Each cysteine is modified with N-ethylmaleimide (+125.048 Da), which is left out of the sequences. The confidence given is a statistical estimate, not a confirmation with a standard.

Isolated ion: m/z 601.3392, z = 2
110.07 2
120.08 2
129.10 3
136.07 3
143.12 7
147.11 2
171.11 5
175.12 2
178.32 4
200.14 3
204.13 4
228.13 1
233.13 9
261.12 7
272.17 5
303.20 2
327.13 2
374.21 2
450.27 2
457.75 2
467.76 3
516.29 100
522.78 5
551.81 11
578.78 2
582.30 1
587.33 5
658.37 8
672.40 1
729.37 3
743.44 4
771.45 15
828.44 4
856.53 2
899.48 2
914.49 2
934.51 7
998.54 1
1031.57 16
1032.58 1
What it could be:
1. VAPYLAHFVGK (confidence 99%)
Mods: none | Formula: C59H88N14O13 | Share of listed intensity explained: 84% | Cleavages seen: 10 of 10 | Cleavage: one end was not made by the enzyme | Stretches of unproven order: none
Marked peaks:
- 147.11: y1
- 204.13: y2
- 303.20: y3
- 450.27: y4
- 587.33: y5
- 658.37: y6
- 771.45: y7
- 934.51: y8
- 467.76: y8++
- 1031.57: y9
- 516.29: y9++
- 551.81: y10++
- 171.11: b2
- 899.48: b8
- 998.54: b9
- 129.10: y1-H2O
- 143.12: a2
- 233.13: internal PY-CO
- 261.12: internal PY
- 374.21: internal PYL
- 582.30: internal PYLAH
- 110.07: immonium H
- 120.08: immonium F
- 136.07: immonium Y

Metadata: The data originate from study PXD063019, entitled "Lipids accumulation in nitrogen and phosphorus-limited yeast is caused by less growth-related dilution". Species in the dataset: Yarrowia lipolytica and Rhodotorula toruloides. Conditions of this sample: strain: IFO0880; material: cells; method: label-free data-dependent acquisition, Orbitrap Fusion Lumos. The sample was digested using trypsin. Ions fragmented via HCD.